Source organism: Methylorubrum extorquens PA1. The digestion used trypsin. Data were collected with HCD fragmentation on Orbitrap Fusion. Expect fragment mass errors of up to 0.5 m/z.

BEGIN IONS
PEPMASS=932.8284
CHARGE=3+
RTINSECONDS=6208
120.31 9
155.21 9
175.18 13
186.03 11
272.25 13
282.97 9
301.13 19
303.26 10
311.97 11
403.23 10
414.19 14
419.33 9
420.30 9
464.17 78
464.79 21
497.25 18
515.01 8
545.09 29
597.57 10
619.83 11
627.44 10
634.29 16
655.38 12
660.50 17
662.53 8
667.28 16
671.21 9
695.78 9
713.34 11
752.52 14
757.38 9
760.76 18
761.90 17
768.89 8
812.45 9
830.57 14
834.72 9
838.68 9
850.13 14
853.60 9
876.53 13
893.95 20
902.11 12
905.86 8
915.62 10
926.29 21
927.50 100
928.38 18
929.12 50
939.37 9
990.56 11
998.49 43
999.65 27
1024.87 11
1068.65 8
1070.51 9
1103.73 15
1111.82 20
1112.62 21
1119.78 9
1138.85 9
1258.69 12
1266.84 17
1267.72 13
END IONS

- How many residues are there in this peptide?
  The peptide is 27 residues long.

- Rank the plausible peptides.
  - DGQLTFILAHGIGQSFIAPGIDAAEVR (99%)

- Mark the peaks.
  [(175.18, "y1+"), (403.23, "y3+"), (660.50, "y6+"), (830.57, "y8+"), (927.50, "y9+"), (464.17, "y9++"), (998.49, "y10+"), (1111.82, "y11+"), (1258.69, "y12+"), (301.13, "b3+"), (414.19, "b4+"), (515.01, "b5+"), (1266.84, "b12+"), (812.45, "y8-H2O+"), (497.25, "b5-H2O+"), (634.29, "a6+ or b12++"), (120.31, "imm(F)"), (928.38, "y9+ 13C"), (999.65, "y10+ 13C"), (1267.72, "b12+ 13C")]

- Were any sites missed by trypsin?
  No site was missed.